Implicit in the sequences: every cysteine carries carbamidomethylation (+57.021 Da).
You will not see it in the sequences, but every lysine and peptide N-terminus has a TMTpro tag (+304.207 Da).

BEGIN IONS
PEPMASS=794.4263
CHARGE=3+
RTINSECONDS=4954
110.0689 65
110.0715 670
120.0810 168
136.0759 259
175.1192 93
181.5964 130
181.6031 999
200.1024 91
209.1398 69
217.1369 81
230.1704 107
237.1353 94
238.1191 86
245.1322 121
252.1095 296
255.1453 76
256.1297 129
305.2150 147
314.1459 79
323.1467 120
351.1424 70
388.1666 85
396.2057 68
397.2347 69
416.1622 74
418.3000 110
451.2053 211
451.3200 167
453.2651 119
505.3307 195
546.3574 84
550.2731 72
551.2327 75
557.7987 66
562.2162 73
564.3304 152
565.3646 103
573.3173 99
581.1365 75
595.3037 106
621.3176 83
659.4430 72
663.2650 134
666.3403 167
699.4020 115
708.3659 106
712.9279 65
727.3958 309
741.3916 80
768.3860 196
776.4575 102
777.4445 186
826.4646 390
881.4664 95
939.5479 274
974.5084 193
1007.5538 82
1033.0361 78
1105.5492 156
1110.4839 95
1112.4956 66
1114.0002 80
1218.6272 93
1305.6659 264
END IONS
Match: TTGYVIHSLMGSINSIMPR, very high
Molecular formula: C98[13C]7H174N26[15N]2O30S2 | Calculated mass: 2380.2568 Da | Mass error: +0.1 ppm | Matched intensity: 36% | Backbone bonds with an ion: 9 of 18 | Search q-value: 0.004 | Protein match: Very-long-chain 3-oxoacyl-CoA reductase (Hsd17b12, O70503) | Residues: 269-287 | Observed mass: 2380.257 Da | Order taken from the database: T1-G3, G11-P18
Labelled peaks: 175.1192 [y1]; 974.5084 [y9]; 1105.5492 [y10]; 1218.6272 [y11]; 1305.6659 [y12]; 564.3304 [b3]; 727.3958 [b4]; 826.4646 [b5]; 939.5479 [b6]; 255.1453 [y2-NH3]; 573.3173 [b8-H2O++]; 881.4664 [b14-NH3++]; 699.4020 [a4]; 110.0715 [Imm-H]; 136.0759 [Imm-Y]; 305.2150 [cleaved tag]

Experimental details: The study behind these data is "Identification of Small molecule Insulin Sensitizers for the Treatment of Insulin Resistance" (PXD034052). Material from Mus musculus was analysed. The study develops a luminescence-based high-throughput assay for GLUT4 translocation and identifies a small-molecule insulin sensitizer that acts through Unc119 proteins, independently of PPAR. Proteomics samples were TMTpro 16-plex labelled, pooled and fractionated, so each run holds a mix of conditions. Experimental condition: multiplex: pooled TMTpro-16plex channels of mixed experimental conditions. Digestion enzyme: trypsin. Spectra were recorded on Orbitrap Eclipse using HCD fragmentation.